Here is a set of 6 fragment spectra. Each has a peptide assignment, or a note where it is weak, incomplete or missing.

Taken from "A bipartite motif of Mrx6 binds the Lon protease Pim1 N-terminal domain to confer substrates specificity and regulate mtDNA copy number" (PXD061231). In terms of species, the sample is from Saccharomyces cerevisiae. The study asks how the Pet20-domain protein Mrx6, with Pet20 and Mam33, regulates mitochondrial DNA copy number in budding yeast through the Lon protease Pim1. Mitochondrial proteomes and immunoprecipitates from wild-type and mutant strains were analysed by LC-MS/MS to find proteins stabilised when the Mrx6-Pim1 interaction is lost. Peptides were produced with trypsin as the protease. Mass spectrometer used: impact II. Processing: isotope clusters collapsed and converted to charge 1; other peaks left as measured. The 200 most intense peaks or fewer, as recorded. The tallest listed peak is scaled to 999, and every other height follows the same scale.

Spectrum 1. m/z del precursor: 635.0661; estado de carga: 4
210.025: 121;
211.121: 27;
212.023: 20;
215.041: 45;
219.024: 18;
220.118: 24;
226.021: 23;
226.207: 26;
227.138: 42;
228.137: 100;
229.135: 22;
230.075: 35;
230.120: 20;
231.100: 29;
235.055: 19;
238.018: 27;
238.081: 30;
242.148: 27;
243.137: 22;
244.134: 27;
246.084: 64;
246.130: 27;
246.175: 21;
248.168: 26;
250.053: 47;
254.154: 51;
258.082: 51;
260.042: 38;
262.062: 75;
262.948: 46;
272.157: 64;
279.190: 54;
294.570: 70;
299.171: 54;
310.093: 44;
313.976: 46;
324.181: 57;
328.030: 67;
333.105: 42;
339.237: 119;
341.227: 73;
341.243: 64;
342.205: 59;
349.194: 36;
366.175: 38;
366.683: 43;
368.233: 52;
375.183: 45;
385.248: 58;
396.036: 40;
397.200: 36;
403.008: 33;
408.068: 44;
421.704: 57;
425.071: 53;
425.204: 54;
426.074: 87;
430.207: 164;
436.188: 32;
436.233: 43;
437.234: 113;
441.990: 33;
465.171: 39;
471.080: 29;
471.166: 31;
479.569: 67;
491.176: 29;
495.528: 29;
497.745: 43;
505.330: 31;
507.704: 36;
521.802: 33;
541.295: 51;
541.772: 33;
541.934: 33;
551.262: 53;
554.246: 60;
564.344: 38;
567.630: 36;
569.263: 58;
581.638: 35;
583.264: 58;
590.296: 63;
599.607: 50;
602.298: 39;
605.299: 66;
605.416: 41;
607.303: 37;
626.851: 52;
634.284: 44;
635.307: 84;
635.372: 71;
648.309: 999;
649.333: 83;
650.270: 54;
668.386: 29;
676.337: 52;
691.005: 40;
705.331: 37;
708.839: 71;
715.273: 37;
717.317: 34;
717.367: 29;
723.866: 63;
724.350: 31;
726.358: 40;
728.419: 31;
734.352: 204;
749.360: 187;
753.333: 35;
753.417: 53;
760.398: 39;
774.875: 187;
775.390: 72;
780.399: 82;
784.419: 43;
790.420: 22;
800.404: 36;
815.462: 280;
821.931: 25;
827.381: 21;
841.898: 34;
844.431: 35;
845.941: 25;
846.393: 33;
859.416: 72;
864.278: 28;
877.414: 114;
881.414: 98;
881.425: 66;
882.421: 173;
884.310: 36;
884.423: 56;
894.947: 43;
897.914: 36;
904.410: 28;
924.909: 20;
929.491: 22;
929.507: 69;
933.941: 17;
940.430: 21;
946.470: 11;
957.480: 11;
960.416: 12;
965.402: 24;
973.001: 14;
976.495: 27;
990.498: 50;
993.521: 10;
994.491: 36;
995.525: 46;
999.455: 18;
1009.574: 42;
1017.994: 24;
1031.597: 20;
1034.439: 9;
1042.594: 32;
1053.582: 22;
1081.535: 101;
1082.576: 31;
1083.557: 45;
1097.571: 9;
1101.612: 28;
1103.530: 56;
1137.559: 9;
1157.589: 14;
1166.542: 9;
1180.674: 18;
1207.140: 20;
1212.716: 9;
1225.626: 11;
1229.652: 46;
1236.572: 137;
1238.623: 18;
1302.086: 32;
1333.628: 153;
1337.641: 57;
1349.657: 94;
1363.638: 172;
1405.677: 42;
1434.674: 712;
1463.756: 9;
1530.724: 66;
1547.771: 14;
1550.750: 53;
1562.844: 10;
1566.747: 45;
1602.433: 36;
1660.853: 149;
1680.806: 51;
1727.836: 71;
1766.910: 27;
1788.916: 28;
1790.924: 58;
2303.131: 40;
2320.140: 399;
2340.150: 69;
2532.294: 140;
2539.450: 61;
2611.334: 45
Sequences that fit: {"TPPEEC(+57.02)PRLGPEALLQTPDFNR": "confident"}
Modified residues: carbamidomethylation on C6
Elemental formula: C110H173N31O36S
Fragment assignments: 436.233 y3 | 551.262 y4 | 648.309 y5 | 749.360 y6 | 375.183 y6^2 | 877.414 y7 | 990.498 y8 | 780.399 y20^3 | 425.204 b4 | 554.246 b5 | 1137.559 b10 | 569.263 b10^2 | 1363.638 b12 | 1434.674 b13 | 1547.771 b14 | 1660.853 b15 | 1788.916 b16 | 894.947 b16^2 | 366.175 y6-H2O^2 | 859.416 y7-H2O | 430.207 y7-H2O^2 | 1157.589 y10-NH3 | 708.839 b13-H2O^2 | 1530.724 b14-NH3 | 821.931 b15-H2O^2

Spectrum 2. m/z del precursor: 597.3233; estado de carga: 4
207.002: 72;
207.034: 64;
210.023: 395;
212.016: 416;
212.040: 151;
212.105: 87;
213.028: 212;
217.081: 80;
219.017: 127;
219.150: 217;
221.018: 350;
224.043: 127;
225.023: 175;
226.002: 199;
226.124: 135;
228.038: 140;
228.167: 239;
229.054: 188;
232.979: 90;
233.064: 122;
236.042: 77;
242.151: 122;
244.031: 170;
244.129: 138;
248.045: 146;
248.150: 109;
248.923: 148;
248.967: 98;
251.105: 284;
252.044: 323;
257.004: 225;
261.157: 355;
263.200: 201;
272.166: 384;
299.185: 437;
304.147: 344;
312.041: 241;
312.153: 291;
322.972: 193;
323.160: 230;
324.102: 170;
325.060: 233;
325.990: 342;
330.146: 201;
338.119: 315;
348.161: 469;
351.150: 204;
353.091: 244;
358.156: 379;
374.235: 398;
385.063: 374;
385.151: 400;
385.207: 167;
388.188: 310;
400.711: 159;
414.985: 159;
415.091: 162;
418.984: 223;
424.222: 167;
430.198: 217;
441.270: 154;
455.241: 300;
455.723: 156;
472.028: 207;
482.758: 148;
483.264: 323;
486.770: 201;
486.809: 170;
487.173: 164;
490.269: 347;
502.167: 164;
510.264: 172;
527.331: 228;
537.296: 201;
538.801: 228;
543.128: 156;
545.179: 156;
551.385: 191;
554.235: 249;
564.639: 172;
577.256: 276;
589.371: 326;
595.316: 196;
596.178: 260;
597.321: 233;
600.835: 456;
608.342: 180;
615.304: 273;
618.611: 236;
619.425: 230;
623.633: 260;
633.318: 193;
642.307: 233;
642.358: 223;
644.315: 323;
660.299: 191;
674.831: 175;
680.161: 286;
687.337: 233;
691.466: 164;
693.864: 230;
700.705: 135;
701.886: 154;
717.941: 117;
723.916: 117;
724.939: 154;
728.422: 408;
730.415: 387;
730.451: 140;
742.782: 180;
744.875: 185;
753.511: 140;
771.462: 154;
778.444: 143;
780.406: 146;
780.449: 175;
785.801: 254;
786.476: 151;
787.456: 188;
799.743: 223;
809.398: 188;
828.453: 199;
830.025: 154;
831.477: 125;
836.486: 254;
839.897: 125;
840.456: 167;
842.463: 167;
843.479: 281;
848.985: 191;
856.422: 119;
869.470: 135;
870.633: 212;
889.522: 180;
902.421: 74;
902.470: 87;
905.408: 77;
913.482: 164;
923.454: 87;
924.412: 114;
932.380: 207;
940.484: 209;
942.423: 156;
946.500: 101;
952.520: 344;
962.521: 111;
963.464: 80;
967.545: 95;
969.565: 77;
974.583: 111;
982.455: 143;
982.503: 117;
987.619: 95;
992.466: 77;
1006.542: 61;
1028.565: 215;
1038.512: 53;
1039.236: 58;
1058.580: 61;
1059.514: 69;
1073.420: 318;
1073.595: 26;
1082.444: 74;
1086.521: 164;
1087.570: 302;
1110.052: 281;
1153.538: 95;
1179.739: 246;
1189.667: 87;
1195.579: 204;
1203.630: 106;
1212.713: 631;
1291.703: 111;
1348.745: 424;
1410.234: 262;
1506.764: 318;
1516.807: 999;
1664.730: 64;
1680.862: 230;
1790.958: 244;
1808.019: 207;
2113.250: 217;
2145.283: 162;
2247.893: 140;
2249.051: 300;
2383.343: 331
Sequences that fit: {"TARENAPSIVFIDEIDAIGKAR": "probable"}
Modified residues: none
Elemental formula: C104H172N30O34
Fragment assignments: 730.415 y7 | 486.770 y9^2 | 1087.570 y10 | 600.835 y11^2 | 780.449 y14^2 | 940.484 b9 | 527.331 y5-NH3 | 809.398 b8-H2O | 923.454 b9-NH3 | 597.321 prec^4

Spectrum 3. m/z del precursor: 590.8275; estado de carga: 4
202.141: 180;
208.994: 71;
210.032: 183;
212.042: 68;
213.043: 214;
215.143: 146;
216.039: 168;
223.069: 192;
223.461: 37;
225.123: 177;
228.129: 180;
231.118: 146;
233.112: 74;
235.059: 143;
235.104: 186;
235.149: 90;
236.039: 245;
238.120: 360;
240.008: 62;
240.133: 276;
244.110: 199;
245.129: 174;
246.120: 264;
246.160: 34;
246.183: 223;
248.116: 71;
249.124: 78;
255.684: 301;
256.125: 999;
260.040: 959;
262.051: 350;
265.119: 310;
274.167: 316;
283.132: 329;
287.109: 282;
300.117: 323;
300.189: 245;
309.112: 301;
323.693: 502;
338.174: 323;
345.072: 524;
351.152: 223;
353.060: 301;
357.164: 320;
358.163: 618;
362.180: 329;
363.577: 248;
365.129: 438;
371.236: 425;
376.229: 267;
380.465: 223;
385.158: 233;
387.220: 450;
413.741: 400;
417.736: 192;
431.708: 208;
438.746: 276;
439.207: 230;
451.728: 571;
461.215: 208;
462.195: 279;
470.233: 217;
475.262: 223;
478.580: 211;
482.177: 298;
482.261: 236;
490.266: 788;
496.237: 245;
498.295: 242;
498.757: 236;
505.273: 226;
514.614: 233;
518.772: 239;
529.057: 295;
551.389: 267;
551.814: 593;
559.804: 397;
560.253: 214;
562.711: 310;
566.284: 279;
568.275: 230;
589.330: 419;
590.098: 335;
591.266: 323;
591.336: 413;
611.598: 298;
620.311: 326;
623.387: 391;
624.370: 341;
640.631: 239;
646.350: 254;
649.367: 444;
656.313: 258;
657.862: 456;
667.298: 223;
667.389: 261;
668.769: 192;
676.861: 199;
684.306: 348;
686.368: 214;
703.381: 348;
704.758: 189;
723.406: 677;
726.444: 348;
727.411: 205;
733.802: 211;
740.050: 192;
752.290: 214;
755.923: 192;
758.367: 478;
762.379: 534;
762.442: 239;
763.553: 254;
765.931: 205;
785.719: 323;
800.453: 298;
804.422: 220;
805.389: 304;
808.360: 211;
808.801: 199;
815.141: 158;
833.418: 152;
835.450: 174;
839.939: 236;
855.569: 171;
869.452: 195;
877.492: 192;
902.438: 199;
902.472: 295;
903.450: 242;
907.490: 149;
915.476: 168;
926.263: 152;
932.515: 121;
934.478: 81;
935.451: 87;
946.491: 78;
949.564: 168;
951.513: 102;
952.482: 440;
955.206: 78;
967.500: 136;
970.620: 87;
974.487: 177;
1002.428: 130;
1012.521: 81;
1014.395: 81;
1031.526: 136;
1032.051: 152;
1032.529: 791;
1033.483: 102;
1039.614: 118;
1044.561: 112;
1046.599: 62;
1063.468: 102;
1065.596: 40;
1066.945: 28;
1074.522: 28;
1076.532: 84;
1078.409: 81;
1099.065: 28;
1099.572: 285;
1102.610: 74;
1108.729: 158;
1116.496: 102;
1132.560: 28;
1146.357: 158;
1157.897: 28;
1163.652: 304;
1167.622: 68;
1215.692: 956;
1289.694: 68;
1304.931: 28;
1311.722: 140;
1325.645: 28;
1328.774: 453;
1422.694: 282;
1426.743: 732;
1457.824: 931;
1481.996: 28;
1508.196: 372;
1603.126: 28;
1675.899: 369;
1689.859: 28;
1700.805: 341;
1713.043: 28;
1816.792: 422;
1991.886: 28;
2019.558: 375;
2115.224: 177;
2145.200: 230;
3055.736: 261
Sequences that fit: {"SIVAQFDAAELITQREIISQK": "probable"}
Modified residues: none
Elemental formula: C104H174N28O34
Fragment assignments: 1102.610 y9 | 551.814 y9^2 | 1215.692 y10 | 1328.774 y11 | 1457.824 y12 | 800.453 y14^2 | 300.189 b3 | 646.350 b6 | 903.450 b9 | 755.923 y13-H2O^2 | 482.261 b5-NH3 | 934.478 b17-H2O^2 | 1099.065 b20-NH3^2

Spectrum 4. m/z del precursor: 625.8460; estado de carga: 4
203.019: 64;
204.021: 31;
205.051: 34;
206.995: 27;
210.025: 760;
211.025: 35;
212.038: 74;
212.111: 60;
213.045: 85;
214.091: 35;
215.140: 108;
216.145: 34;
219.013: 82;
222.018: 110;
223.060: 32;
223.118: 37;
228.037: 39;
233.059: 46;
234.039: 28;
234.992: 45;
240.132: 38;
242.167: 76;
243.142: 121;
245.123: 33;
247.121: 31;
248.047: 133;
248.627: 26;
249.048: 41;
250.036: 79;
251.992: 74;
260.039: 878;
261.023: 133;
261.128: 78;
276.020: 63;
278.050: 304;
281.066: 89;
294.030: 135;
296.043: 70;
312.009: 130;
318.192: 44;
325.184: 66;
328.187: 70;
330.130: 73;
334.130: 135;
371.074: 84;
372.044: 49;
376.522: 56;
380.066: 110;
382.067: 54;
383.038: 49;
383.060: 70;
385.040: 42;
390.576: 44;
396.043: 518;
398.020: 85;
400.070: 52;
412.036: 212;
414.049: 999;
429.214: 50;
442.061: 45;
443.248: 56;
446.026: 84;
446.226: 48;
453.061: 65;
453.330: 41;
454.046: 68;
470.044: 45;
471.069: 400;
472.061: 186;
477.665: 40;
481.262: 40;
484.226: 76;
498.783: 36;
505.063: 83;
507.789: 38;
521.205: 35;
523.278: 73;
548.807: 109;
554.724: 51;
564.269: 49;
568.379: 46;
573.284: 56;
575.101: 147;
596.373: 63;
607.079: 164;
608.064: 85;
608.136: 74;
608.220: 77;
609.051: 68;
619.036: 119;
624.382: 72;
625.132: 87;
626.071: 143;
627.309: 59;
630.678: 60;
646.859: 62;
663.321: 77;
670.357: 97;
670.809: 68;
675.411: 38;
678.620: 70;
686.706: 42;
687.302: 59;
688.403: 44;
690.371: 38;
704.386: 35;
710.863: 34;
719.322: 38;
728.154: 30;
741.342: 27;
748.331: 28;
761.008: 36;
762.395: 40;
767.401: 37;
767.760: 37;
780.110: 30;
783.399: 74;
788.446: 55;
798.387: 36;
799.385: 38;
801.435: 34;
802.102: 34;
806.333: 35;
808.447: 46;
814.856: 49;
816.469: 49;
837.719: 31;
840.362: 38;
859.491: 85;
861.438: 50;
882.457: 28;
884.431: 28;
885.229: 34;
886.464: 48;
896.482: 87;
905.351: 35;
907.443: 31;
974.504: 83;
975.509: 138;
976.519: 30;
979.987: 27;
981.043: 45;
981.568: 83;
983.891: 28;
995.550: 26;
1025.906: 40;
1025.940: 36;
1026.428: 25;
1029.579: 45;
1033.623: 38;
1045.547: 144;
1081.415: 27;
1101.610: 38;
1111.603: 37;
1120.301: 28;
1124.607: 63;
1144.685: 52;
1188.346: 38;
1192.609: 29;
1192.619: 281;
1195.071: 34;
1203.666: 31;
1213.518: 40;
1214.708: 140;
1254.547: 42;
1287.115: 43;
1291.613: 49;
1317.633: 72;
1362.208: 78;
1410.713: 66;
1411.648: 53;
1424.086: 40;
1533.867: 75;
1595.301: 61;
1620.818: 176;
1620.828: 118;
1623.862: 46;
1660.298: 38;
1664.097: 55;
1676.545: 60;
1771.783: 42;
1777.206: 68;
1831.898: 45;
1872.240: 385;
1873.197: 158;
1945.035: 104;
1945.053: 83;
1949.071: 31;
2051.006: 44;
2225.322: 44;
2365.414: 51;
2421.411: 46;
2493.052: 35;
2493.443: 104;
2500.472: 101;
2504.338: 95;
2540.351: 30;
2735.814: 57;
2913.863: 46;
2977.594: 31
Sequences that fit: {"VTLELGGKSPNIVFADADLDKAVK": "probable"}
Modified residues: none
Elemental formula: C112H186N28O36
Fragment assignments: 788.446 y7 | 859.491 y8 | 974.504 y9 | 1045.547 y10 | 523.278 y10^2 | 1192.619 y11 | 808.447 y15^2 | 1945.035 y19 | 686.706 y20^3 | 443.248 b4 | 548.807 b11^2 | 1623.862 b16-H2O

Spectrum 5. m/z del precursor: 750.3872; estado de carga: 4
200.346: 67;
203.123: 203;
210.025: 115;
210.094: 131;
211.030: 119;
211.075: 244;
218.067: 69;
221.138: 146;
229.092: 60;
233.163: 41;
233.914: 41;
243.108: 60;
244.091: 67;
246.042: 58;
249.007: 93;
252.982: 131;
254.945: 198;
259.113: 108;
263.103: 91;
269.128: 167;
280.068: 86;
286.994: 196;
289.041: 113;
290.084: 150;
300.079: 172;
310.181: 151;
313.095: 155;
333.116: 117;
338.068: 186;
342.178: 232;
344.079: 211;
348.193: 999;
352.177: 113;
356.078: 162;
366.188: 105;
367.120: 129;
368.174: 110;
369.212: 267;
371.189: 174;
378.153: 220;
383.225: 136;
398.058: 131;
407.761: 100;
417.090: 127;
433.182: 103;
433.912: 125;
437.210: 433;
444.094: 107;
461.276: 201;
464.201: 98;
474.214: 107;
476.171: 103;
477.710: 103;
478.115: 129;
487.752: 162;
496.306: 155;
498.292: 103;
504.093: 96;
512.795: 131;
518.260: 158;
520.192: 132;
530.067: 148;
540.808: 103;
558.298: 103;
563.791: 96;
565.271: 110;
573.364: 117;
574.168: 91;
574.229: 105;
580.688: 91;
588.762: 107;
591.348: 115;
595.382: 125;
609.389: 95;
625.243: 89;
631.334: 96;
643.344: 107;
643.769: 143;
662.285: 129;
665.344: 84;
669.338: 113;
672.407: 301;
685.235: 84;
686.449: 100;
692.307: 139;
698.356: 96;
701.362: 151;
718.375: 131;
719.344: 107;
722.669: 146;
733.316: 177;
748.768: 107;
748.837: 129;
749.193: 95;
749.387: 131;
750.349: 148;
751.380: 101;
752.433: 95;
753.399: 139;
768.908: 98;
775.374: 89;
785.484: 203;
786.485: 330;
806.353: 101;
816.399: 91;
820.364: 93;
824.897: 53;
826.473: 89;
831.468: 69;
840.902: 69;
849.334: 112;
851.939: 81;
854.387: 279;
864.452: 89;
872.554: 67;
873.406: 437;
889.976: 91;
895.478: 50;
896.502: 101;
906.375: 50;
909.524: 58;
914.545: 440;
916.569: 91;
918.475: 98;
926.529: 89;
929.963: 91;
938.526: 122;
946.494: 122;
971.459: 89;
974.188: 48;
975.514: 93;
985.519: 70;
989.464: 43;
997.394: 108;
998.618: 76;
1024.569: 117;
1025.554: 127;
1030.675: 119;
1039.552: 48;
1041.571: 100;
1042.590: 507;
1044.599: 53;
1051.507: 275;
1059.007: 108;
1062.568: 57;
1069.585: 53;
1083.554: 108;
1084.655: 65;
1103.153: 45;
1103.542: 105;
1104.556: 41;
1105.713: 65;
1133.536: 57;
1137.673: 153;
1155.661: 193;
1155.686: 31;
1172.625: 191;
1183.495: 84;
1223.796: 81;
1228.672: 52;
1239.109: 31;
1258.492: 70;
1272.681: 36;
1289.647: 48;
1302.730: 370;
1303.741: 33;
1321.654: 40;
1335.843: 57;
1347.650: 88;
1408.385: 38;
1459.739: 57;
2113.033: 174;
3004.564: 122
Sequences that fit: {"VPTIAIIDTDSEPSLVTYPIPGNDDSLR": "possible"}
Fragment assignments: 719.344 y6 | 873.406 y8 | 437.210 y8^2 | 1083.554 y10 | 1347.650 y12 | 701.362 y26^4 | 595.382 b6

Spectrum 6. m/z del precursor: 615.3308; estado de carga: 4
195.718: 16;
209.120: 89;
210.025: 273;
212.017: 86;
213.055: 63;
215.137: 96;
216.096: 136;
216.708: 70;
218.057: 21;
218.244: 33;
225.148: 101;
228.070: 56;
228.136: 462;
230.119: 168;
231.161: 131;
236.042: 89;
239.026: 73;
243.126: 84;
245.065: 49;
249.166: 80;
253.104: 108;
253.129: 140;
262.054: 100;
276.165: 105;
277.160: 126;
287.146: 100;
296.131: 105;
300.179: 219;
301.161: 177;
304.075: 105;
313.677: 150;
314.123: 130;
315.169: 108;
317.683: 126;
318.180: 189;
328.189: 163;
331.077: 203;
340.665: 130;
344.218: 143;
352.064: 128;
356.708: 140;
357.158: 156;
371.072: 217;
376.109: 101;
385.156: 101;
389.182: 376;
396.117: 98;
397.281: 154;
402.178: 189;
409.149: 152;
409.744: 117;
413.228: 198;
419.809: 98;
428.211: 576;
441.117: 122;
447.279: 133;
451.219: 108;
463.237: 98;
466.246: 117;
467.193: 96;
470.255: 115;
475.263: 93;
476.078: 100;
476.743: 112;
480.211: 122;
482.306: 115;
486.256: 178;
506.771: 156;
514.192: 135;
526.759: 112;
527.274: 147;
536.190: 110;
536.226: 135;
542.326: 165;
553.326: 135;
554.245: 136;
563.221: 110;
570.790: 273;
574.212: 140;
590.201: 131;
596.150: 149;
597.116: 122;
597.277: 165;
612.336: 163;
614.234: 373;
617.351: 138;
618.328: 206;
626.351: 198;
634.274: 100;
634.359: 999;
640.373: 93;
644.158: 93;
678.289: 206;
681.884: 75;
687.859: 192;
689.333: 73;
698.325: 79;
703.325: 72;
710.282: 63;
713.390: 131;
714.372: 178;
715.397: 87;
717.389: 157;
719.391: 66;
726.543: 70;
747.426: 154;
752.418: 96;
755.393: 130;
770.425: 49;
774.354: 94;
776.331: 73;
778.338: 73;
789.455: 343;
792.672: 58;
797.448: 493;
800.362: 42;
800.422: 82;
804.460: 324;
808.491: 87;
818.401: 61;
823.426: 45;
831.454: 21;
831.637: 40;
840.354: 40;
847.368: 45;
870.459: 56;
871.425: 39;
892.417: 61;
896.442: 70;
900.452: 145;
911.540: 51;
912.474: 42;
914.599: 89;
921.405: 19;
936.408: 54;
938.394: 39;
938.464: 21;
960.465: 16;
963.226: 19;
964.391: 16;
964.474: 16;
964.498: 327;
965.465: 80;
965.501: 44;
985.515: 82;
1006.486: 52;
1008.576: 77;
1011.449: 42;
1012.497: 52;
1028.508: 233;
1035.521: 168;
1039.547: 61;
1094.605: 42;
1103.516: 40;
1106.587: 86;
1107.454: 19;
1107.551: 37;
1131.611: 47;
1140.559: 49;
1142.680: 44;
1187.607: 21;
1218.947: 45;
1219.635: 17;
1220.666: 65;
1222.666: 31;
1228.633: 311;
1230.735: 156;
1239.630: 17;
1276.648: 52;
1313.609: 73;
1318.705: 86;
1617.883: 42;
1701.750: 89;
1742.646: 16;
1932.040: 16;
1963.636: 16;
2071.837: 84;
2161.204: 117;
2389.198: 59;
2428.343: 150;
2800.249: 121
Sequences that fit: {"NIAEVVSQADIVIAAC(+57.02)GIPQYVK": "probable"}
Modified residues: carbamidomethylation on C16
Elemental formula: C109H180N28O34S
Fragment assignments: 634.359 y5 | 317.683 y5^2 | 747.426 y6 | 804.460 y7 | 964.498 y8 | 1035.521 y9 | 1106.587 y10 | 1219.635 y11 | 1318.705 y12 | 1617.883 y15 | 1932.040 y18 | 228.136 b2 | 428.211 b4 | 527.274 b5 | 626.351 b6 | 713.390 b7 | 912.474 b9 | 800.422 y15-H2O^2 | 823.426 b8-H2O | 315.169 int VSQ | 328.189 int EVV | 389.182 int PQY | 397.281 int IVIA | 402.178 int AC(+57.02)GI | 965.501 y8 iso1